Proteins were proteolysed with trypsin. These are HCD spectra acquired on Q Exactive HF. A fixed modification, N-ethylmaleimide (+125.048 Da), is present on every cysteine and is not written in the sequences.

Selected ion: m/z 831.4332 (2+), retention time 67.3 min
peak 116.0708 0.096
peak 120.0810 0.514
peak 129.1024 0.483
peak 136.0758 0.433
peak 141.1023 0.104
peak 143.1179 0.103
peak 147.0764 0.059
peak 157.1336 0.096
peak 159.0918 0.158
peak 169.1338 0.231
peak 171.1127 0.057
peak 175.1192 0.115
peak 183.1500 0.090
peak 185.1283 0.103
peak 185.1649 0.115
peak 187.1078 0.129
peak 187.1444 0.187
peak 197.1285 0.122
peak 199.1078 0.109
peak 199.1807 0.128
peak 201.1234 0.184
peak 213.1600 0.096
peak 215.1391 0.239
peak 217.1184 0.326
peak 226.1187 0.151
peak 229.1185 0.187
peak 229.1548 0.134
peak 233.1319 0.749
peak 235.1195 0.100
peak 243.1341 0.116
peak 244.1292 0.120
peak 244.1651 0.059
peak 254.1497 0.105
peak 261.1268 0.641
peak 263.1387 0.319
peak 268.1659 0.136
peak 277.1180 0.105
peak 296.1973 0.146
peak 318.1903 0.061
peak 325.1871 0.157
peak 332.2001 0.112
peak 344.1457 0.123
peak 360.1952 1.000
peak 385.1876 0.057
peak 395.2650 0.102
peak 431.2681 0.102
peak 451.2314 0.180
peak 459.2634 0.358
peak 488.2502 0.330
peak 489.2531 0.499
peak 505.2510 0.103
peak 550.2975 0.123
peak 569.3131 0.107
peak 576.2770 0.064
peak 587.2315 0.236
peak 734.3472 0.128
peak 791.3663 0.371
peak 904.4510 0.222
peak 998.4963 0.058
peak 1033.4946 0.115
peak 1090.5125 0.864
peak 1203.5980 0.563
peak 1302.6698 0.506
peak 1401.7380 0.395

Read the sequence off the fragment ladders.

Precursor m/z = 831.4332, charge = 2+, neutral mass = 1660.852 Da.

The y ladder begins at 19.018 (water plus a proton) and is read from the C-terminus:
y2 318.1903: +299.1725 = tentatively L/I + W, order unknown
y4 576.2770: +258.0867 = a gap consistent with E + E
y6 734.3472: +158.0702 = tentatively A + S, or G + T, order unknown
y7 791.3663: +57.0191 = G
y8 904.4510: +113.0847 = L/I
y9 1033.4946: +129.0436 = E
y10 1090.5125: +57.0179 = G
y11 1203.5980: +113.0855 = L/I
y12 1302.6698: +99.0718 = V
y13 1401.7380: +99.0682 = V
From the last y ion to the intact peptide (MH+): 260.12 = tentatively L/I + M(+15.99), or P + Y, order unknown

In the b series, reading runs from the N-terminus and begins at a proton (1.007):
b2 261.1268: +260.1195 = tentatively L/I + M(+15.99), or P + Y, order unknown
b3 360.1952: +99.0684 = V
b4 459.2634: +99.0682 = V

What the steps support is <260.1195>VVLGELG<158.0702><258.0867><299.1725>; they leave the rest open. Read L as L or I.

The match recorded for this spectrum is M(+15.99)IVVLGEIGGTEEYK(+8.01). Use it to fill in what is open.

- M(+15.99)I: calculated 260.119, observed 260.1195
- GT: calculated 158.069, observed 158.0702
- EE: calculated 258.085, observed 258.0867
- YK(+8.01): calculated 299.172, observed 299.1725
Its calculated mass is 1660.847 Da, and the precursor gives 1660.852.

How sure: confident
Annotation:
136.0758  immonium Y
143.1179  internal LG-CO
171.1127  internal LG
185.1649  internal IV-CO
197.1285  b2-CH4SO
213.1600  internal IV
215.1391  internal EI-CO
233.1319  a2
243.1341  internal EI
261.1268  b2
296.1973  b3-CH4SO
318.1903  y2
332.2001  a3
360.1952  b3
395.2650  b4-CH4SO
431.2681  a4
459.2634  b4
576.2770  y4
734.3472  y6
791.3663  y7
904.4510  y8
1033.4946  y9
1090.5125  y10
1203.5980  y11
1302.6698  y12
1401.7380  y13